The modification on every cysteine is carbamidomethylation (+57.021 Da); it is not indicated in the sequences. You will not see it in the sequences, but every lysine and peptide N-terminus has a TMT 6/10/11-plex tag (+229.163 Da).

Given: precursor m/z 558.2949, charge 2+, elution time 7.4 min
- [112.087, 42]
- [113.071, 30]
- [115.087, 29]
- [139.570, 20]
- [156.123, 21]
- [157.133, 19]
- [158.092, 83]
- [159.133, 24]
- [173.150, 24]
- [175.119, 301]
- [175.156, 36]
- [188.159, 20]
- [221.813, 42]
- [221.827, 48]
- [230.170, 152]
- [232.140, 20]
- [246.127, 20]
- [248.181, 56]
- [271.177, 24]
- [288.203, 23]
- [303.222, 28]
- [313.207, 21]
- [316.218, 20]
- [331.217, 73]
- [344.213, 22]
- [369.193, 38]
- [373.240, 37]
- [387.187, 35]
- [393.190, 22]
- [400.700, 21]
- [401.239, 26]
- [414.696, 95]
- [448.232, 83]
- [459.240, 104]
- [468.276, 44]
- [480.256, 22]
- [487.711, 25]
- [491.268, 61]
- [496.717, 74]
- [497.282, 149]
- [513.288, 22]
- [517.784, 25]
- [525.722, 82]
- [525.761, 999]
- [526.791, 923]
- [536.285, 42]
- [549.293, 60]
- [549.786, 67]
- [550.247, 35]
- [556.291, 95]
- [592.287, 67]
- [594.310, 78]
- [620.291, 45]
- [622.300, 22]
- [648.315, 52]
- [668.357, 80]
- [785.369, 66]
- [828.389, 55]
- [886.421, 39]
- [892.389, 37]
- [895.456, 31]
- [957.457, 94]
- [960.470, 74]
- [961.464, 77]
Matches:
1. THAECLR - 0.98
Mods: only the fixed ones | Molecular formula: C43[13C]4H79N14[15N]O14S | Theoretical neutral mass: 1114.5756 Da | Intensity explained: 26% | Cleavages seen: 5 of 6 | Order taken from the database: A3-E4
Peak annotations: y1 +R at 175.119, y2 +L at 288.203, y3 +C at 448.232, y5 +AE at 648.315, y6 +H at 785.369, y6^2 at 393.190, b1 +T at 331.217, b2 +H at 468.276, b4 +AE at 668.357, b5 +C at 828.389, b5^2 at 414.696, y1-17 at 158.092, y2-17 at 271.177, a1 at 303.222, precursor-18^2 at 549.293, precursor-17^2 at 549.786, imm(R-17) at 112.087, intact tag at 230.170

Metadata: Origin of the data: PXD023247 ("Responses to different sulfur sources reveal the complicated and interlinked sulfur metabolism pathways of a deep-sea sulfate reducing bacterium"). Biological source: Oceanidesulfovibrio marinus. Conditions of this sample: run type: fraction series; strain: CS1; material: cells. Peptides were produced with trypsin as the protease. The fragmentation method was HCD, and the measurements were made on Q Exactive Plus.